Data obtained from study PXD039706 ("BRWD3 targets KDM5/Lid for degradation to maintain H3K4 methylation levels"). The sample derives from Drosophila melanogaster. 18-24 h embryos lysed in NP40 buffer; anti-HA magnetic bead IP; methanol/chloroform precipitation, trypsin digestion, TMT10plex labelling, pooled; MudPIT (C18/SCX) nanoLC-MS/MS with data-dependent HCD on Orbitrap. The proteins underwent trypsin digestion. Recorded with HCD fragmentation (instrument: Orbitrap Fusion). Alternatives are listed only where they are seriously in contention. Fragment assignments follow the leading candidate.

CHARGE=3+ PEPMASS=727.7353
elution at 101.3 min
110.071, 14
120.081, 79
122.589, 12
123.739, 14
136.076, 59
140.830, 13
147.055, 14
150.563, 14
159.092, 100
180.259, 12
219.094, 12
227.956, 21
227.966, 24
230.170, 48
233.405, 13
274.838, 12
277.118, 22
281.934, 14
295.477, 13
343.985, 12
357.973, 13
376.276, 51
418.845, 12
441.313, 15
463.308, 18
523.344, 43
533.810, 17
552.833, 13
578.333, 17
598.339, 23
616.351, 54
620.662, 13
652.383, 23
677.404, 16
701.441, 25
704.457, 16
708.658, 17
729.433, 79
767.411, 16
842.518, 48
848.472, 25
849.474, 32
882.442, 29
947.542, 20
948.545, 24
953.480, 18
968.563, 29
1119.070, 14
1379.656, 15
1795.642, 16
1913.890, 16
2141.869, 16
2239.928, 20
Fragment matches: 376.276: y1 +K[TMT6plex] | 523.344: y2 +F | 652.383: y3 +E | 767.411: y4 +D | 882.442: y5 +D | 953.480: y6 +A | 616.351: b4 | 729.433: b5 +I | 842.518: b6 +L | 598.339: b4-H2O | 701.441: a5 | 277.118: EF internal | 120.081: imm. F | 159.092: imm. W | 230.170: tag ion
Assignment: [TMT6plex]-TPTSILWSIADDEFK[TMT6plex] - secure
PTMs: a TMT 6/10/11-plex tag on the N-terminus and a TMT 6/10/11-plex tag on K15
Mass error: +3.2 ppm
Matched intensity: 50%
Bonds covered: 9 of 14